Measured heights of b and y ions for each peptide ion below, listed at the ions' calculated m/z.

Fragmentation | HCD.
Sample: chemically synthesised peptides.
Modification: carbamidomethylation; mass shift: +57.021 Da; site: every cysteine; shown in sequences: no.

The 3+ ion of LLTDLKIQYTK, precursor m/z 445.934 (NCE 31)
147.1128 88 y1
227.1754 40 b2
248.1605 21 y2
390.7343 20 y6++
411.2238 23 y3
447.2764 59 y7++
504.7899 24 y8++
539.2824 19 y4
555.3137 100 y9++
595.3450 5 b10++
611.8557 29 y10++
652.3665 42 y5
684.4291 6 b6
780.4614 33 y6
893.5455 15 y7
1008.5724 7 y8

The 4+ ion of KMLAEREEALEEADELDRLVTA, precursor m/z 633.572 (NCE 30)
191.1026 100 y2
260.1427 4 b2
290.1711 3 y3
373.2268 2 b3
477.2379 3 b12+++
494.2500 6 b8++
529.7686 13 b9++
559.3562 3 y5
573.3065 3 b5
586.3106 30 b10++
650.8319 48 b11++
674.3832 29 y6
710.3442 96 b18+++
715.3532 53 b12++
729.4076 2 b6
737.3752 2 y13++
748.0388 88 b19+++
750.8718 25 b13++
781.0616 23 b20+++
787.4672 20 y7
808.3853 40 b14++
814.7442 7 b21+++
872.9066 22 b15++
916.5098 6 y8
986.9620 2 b17++
1031.5367 5 y9
1058.5299 6 b9
1065.0126 13 b18++
1121.5547 26 b19++
1171.0889 3 b20++

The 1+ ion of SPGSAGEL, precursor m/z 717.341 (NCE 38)
132.1019 5 y1
185.0921 48 b2
242.1135 100 b3
261.1445 3 y2
318.1660 4 y3
329.1456 35 b4
389.2031 2 y4
400.1827 12 b5
457.2041 6 b6
586.2467 8 b7
630.3093 17 y7

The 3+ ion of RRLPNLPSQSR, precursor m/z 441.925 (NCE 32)
157.1084 7 b2++
175.1190 14 y1
213.6504 3 b3++
262.1510 3 y2
287.6508 20 y5++
313.2095 2 b2
319.1983 19 b5++
344.1928 1 y6++
375.7403 12 b6++
390.2096 5 y3
424.2667 2 b7++
467.7827 12 b8++
477.2416 23 y4
531.8120 13 b9++
574.2944 100 y5
584.3333 13 y10++
637.3893 3 b5
687.3784 8 y6
750.4733 1 b6
801.4213 2 y7
898.4741 7 y8
1011.5582 2 y9

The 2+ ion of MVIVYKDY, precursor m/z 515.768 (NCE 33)
182.0812 9 y1
231.1162 100 b2
297.1081 5 y2
344.2002 21 b3
400.7131 2 y6++
425.2031 82 y3
443.2686 2 b4
588.2664 75 y4
687.3348 36 y5
800.4189 41 y6
899.4873 6 y7

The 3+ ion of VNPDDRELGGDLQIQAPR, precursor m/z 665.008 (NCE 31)
175.1190 3 y1
214.1186 20 b2
272.1717 7 y2
292.6794 1 y5++
343.2088 12 y3
471.2674 24 y4
584.3515 27 y5
712.4100 16 y6
726.8995 7 y13++
784.4130 26 y14++
825.4941 9 y7
841.9265 4 y15++
890.4528 100 y16++
939.4531 2 b8
940.5211 1 y8
947.4743 7 y17++
997.5425 1 y9
1054.5640 3 y10
1168.5229 4 b11
1281.6069 2 b12